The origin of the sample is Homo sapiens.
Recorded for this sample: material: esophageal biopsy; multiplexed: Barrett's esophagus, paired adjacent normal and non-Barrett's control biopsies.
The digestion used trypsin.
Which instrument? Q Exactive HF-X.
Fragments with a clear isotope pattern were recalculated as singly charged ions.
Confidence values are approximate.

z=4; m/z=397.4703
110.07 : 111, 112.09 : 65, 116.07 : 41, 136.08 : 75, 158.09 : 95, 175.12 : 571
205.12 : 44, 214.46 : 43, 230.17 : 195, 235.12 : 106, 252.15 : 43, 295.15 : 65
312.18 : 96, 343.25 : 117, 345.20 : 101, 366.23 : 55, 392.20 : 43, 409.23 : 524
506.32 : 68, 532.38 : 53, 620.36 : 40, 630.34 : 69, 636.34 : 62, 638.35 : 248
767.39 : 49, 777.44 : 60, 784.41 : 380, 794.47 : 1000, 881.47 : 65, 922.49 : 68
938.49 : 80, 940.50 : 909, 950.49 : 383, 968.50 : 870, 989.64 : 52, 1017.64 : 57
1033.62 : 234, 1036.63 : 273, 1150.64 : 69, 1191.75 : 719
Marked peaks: 175.12 [y1 +R]; 312.18 [y2 +H]; 409.23 [y3 +P]; 205.12 [y3++]; 345.20 [b1 +(tmt)-D]; 630.34 [b3 +ER]; 784.41 [b5 +PG]; 881.47 [b6 +P]; 968.50 [b7 +S]; 638.35 [b10++ +PLP]; 158.09 [y1-NH3]; 295.15 [y2-NH3]; 392.20 [y3-NH3]; 940.50 [y9-NH3]; 767.39 [b5-NH3]; 950.49 [b7-H2O]; 235.12 [internal-PH]; 110.07 [Imm-H]; 112.09 [Imm-R-NH3]; 230.17 [cleaved tag]
Top hit: (tmt)-DERPGPSPLPHR
Reliability: 99%
Modifications: a TMT 6/10/11-plex tag on the N-terminus
Calculated mass: 1585.8528 Da
Error: -0.4 ppm
Share of listed intensity explained: 61%
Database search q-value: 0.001
Order not shown by the fragments: E2-R3, P4-G5, P8-L9